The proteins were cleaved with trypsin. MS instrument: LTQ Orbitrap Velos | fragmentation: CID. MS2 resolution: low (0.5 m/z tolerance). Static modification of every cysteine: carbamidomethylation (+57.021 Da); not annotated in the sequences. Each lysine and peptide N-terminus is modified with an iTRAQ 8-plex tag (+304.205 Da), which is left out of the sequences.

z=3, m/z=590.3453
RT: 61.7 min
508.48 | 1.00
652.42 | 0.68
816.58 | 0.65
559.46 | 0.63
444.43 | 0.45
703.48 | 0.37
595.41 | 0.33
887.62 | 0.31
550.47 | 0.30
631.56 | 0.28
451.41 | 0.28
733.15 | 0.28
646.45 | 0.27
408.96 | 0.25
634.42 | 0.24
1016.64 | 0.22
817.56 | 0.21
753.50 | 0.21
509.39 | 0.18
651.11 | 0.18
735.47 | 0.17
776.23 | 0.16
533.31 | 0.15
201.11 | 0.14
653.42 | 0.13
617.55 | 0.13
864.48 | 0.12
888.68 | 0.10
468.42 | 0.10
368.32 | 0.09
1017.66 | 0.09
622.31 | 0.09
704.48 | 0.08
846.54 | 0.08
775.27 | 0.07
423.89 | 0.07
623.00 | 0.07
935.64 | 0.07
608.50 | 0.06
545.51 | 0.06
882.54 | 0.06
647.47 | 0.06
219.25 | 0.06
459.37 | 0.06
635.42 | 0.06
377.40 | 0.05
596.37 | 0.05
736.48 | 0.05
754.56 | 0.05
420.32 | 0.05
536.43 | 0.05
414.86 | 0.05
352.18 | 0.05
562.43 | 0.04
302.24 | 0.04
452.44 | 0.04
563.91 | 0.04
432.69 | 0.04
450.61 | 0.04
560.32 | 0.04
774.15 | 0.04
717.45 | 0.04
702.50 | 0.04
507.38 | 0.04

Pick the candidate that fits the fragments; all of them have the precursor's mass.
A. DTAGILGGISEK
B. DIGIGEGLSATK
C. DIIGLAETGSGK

The answer is C. The b and y ion matches total 2 for A, 5 for B and 15 for C.

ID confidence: 99%
Annotation: 377.40 y5 2+; 408.96 b5 2+; 420.32 b1; 444.43 b6 2+; 451.41 y1; 452.44 y1 13C; 468.42 y7-H2O 2+; 508.48 y2; 509.39 y2 13C; 533.31 b2; 550.47 b8-H2O 2+; 559.46 b8 2+; 562.43 y9 2+; 595.41 y3; 596.37 y3 13C; 622.31 b10-H2O 2+; 631.56 b10 2+; 634.42 y4-H2O; 646.45 b3; 647.47 b3 13C; 651.11 b11-H2O 2+; 652.42 y4; 653.42 y4 13C; 703.48 b4; 704.48 b4 13C; 735.47 y5-H2O; 753.50 y5; 754.56 y5 13C; 816.58 b5; 817.56 b5 13C; 864.48 y6-H2O; 882.54 y6; 887.62 b6; 888.68 b6 13C; 1016.64 b7; 1017.66 b7 13C